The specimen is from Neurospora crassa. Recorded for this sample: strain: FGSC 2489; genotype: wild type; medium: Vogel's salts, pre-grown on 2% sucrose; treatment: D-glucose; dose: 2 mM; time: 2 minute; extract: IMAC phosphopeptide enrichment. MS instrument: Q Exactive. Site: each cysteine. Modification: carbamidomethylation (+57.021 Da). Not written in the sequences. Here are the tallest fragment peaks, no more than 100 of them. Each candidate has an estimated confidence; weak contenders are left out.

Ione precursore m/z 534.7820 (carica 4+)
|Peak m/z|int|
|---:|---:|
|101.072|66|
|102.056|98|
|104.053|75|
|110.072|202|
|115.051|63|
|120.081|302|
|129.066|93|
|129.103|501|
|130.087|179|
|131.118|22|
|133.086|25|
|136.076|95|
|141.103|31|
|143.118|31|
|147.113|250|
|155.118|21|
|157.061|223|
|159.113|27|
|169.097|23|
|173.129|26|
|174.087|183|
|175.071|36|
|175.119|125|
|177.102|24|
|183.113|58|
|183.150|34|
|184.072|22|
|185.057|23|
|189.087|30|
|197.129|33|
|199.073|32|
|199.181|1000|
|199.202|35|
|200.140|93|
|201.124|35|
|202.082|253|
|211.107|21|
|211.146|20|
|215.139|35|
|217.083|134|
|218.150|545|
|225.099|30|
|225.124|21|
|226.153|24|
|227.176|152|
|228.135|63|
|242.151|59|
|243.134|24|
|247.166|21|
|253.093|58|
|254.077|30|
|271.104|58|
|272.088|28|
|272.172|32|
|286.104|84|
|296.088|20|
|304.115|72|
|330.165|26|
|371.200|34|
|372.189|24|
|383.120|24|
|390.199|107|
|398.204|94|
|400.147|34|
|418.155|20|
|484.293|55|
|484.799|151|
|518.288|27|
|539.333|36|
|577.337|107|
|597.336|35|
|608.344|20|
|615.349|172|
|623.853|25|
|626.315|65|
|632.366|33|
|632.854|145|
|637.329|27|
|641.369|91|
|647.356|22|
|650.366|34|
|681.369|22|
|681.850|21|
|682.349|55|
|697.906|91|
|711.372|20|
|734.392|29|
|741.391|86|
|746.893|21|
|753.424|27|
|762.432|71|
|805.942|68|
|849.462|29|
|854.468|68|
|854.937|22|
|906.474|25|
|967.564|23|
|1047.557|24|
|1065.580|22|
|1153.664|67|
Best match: LINSSEIQSVLRT[Phospho]PKGDAK 0.90; else LINSSEIQS[Phospho]VLRTPKGDAK 0.05
Localization is not certain.
Modifications: phosphorylation on T13
Mass error: +0.1 ppm
Share of listed intensity explained: 67%
Annotation for the leading candidate: 147.113: y1+; 218.150: y2+; 390.199: y4+; 518.288: y5+; 615.349: y6+; 746.893: y13++; 854.937: y15++; 637.329: y17+++; 227.176: b2+; 129.103: y1-H2O+; 130.087: y1-NH3+; 200.140: y2-H2O+; 201.124: y2-NH3+; 372.189: y4-H2O+; 597.336: y6-H2O+; 967.564: y9-H3PO4+; 484.293: y9-H3PO4++; 1153.664: y11-H3PO4+; 577.337: y11-H3PO4++; 641.369: y12-H3PO4++; 681.850: y12-NH3++; 697.906: y13-H3PO4++; 762.432: y14-H3PO4++; 805.942: y15-H3PO4++; 849.462: y16-H3PO4++; 906.474: y17-H3PO4++; 199.181: a2+; 157.061: int. SS-H2O; 174.087: int. NS-CO; 175.071: int. SS; 184.072: int. NS-H2O; 189.087: int. SE-CO; 199.073: int. SE-H2O; 202.082: int. NS; 215.139: int. EI-CO; 217.083: int. SE; 225.124: int. EI-H2O; 226.153: int. PK; 228.135: int. IN; 242.151: int. IQ; 243.134: int. EI; 286.104: int. SSE-H2O; 304.115: int. SSE; 330.165: int. SEI; 398.204: int. PKGD; 418.155: int. NSSE; 101.072: immonium Q; 102.056: immonium E